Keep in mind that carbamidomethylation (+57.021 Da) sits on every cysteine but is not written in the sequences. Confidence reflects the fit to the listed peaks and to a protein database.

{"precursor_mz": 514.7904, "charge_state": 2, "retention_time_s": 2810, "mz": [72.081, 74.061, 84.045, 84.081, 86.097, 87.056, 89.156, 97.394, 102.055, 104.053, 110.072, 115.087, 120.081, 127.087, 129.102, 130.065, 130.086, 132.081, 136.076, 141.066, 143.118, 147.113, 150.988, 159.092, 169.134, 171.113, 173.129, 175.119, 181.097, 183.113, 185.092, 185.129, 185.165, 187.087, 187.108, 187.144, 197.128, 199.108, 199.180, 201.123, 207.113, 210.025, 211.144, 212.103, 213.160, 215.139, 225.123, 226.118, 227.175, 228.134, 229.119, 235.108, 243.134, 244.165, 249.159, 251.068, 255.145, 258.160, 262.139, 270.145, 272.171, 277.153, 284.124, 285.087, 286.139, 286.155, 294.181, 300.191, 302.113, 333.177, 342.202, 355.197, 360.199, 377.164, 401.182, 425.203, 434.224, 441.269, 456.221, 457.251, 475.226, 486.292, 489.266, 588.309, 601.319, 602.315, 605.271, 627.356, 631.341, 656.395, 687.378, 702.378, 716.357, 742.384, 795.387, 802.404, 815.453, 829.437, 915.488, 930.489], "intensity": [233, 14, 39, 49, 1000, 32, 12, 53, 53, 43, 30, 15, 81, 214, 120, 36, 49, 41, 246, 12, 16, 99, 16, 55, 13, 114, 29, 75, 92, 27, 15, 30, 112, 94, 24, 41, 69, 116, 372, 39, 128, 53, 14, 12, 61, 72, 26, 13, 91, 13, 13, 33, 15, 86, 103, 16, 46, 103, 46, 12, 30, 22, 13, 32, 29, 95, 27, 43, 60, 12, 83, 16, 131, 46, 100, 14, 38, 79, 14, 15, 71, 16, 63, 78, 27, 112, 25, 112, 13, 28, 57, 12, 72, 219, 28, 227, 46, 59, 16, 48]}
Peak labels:
72.08 → immonium V
84.05 → immonium Q-NH3
86.10 → immonium L/I
175.12 → y1
199.18 → a2
227.18 → b2
286.14 → int IDG
342.20 → b3
360.20 → y3
441.27 → b4
475.23 → y4
588.31 → y5
687.38 → y6
802.40 → y7
915.49 → y8
Top hit: IIDVIDGQR (prob. 99%)
Chemical formula: C44H77N13O15
Calculated monoisotopic mass: 1027.5662 Da
Error: +0.0 ppm
Bonds covered: 7 of 8
Source protein: Thymidine phosphorylase (PLOB_00002788, A0ABN8N7H6)
Residues: 445-453

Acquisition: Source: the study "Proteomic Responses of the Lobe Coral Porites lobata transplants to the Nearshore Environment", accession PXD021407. The sample was obtained from Porites lobata. Reciprocal transplant experiment with lobe coral colonies from a polluted nearshore site and a less polluted offshore site, testing whether the populations are locally adapted. Fragments of three colonies per population were back- or cross-transplanted for 30 days (4 origin-by-site treatments) and the coral host proteome was compared. Sample conditions: material: coral fragment; extract: host S9 post-mitochondrial protein fraction, tryptic digest. Proteins were cut into peptides with trypsin. Instrument: Q Exactive, HCD.